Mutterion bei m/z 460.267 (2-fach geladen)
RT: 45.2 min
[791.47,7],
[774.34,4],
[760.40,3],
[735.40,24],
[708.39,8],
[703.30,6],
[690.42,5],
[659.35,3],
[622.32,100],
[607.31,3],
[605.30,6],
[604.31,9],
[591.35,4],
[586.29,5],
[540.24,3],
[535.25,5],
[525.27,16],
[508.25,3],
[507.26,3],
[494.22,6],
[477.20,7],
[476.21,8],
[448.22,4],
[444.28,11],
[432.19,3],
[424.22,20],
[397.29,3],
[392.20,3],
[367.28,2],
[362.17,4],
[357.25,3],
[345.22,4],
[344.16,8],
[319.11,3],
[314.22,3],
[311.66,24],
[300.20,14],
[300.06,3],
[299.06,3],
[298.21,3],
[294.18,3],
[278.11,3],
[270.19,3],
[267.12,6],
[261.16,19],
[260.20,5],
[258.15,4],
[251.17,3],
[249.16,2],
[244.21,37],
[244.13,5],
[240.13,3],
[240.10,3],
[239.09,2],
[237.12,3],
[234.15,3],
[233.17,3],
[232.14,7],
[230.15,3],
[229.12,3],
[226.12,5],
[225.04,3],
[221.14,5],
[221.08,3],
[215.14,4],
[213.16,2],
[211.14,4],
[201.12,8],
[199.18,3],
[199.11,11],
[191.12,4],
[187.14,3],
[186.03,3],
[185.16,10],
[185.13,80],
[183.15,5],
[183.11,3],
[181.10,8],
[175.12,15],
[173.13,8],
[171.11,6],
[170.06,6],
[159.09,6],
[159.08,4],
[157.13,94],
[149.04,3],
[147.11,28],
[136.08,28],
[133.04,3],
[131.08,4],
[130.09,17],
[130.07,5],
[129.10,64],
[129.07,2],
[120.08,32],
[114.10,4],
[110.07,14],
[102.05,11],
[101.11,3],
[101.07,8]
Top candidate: AIIPTYNK 0.99
Mods: none | Calculated mass: 918.5175 Da | Explained intensity: 60% | Bonds covered: 6 of 7 | From protein: V-type proton ATPase subunit a (EHI_074020, C4M2Z1) | Protein positions: 337-344 | Species: Entamoeba histolytica
Explained peaks: [(101.11, "imm. K"), (129.10, "y1-H2O"), (130.09, "y1-NH3"), (136.08, "imm. Y"), (147.11, "y1"), (157.13, "a2"), (171.11, "PT-CO internal"), (181.10, "PT-H2O internal"), (183.15, "IP-CO internal"), (185.13, "b2"), (199.11, "PT internal"), (211.14, "IP internal"), (244.13, "y2-NH3"), (261.16, "y2"), (278.11, "YN internal"), (298.21, "b3"), (311.66, "y5++"), (344.16, "PTY-H2O internal"), (362.17, "PTY internal"), (424.22, "y3"), (476.21, "PTYN internal"), (507.26, "y4-H2O"), (525.27, "y4"), (604.31, "y5-H2O"), (605.30, "y5-NH3"), (622.32, "y5"), (735.40, "y6")]

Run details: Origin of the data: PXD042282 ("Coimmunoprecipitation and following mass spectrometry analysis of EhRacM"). Biological source: Entamoeba histolytica HM-1:IMSS. Sample details: strain: HM-1:IMSS; material: trophozoites; genotype: HA-EhRacM overexpression; treatment: DSP crosslinking; medium: BIS medium; extract: anti-HA co-immunoprecipitation eluate. Proteolysis was carried out with trypsin. The spectra were recorded on Orbitrap Fusion Lumos.